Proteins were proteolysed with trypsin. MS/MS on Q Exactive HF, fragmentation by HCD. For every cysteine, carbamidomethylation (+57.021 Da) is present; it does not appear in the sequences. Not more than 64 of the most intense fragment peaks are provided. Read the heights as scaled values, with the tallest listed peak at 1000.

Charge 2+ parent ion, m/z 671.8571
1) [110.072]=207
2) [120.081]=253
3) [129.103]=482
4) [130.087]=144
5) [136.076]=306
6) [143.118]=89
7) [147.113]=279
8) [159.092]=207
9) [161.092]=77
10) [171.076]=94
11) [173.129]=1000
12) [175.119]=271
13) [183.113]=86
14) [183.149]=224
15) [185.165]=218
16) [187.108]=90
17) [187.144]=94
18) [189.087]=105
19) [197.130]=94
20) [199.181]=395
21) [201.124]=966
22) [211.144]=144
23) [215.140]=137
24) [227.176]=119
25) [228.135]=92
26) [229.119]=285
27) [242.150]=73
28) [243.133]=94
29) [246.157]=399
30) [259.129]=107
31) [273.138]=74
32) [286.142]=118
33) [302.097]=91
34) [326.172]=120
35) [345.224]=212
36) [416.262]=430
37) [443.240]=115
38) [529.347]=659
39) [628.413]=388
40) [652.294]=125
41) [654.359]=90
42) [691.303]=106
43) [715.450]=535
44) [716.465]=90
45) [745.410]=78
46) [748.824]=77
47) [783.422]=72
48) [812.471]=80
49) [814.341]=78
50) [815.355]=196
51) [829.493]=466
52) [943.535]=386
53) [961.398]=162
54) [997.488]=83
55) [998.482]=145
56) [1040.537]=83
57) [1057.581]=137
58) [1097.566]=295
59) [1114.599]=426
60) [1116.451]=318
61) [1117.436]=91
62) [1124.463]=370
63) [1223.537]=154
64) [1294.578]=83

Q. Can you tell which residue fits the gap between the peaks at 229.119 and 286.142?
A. Taking the difference yields 57.023, in agreement with glycine (G), residue mass 57.021.

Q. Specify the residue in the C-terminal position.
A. The residue is arginine (R).

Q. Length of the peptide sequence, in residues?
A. It contains 13 residues.

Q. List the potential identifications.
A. DLGNNNSVLAVAR - near certain, 99%

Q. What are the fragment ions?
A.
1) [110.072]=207 unassigned
2) [120.081]=253 unassigned
3) [129.103]=482 unassigned
4) [130.087]=144 unassigned
5) [136.076]=306 unassigned
6) [143.118]=89 unassigned
7) [147.113]=279 unassigned
8) [159.092]=207 unassigned
9) [161.092]=77 unassigned
10) [171.076]=94 unassigned
11) [173.129]=1000 unassigned
12) [175.119]=271 y1
13) [183.113]=86 unassigned
14) [183.149]=224 unassigned
15) [185.165]=218 unassigned
16) [187.108]=90 int SV
17) [187.144]=94 unassigned
18) [189.087]=105 unassigned
19) [197.130]=94 unassigned
20) [199.181]=395 unassigned
21) [201.124]=966 a2
22) [211.144]=144 unassigned
23) [215.140]=137 unassigned
24) [227.176]=119 unassigned
25) [228.135]=92 unassigned
26) [229.119]=285 b2
27) [242.150]=73 int AVA
28) [243.133]=94 unassigned
29) [246.157]=399 y2
30) [259.129]=107 unassigned
31) [273.138]=74 unassigned
32) [286.142]=118 b3
33) [302.097]=91 unassigned
34) [326.172]=120 unassigned
35) [345.224]=212 y3
36) [416.262]=430 y4
37) [443.240]=115 unassigned
38) [529.347]=659 y5
39) [628.413]=388 y6
40) [652.294]=125 unassigned
41) [654.359]=90 unassigned
42) [691.303]=106 unassigned
43) [715.450]=535 y7
44) [716.465]=90 unassigned
45) [745.410]=78 unassigned
46) [748.824]=77 unassigned
47) [783.422]=72 unassigned
48) [812.471]=80 y8-NH3
49) [814.341]=78 unassigned
50) [815.355]=196 unassigned
51) [829.493]=466 y8
52) [943.535]=386 y9
53) [961.398]=162 unassigned
54) [997.488]=83 unassigned
55) [998.482]=145 b10
56) [1040.537]=83 y10-NH3
57) [1057.581]=137 y10
58) [1097.566]=295 b11
59) [1114.599]=426 y11
60) [1116.451]=318 unassigned
61) [1117.436]=91 unassigned
62) [1124.463]=370 unassigned
63) [1223.537]=154 unassigned
64) [1294.578]=83 unassigned

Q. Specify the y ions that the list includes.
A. y1, y2, y3, y4, y5, y6, y7, y8, y9, y10 and y11.

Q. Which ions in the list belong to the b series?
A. b2, b3, b10 and b11.

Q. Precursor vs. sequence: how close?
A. Calc. m/z 671.8573, error -0.3 ppm.